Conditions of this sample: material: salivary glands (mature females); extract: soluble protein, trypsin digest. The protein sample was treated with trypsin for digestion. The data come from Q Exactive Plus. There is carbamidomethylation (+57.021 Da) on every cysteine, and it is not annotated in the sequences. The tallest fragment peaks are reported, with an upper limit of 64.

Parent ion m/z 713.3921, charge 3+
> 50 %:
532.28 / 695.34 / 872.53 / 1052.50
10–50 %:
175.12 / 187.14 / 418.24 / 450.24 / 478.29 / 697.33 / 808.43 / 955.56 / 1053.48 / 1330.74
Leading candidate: NVVHPLLVTLDELYNGSVR - strong, 90%
Formula: C96H156N26O29
Share of listed intensity explained: 88%
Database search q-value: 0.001
Identified fragments: {"175.12": "y(1)", "418.24": "y(4)", "532.28": "y(5)", "695.34": "y(6)", "808.43": "y(7)", "1052.50": "y(9)", "450.24": "b(4)", "872.53": "b(8)", "1330.74": "b(12)", "955.56": "b(9)-H2O", "478.29": "b(9)-H2O^2"}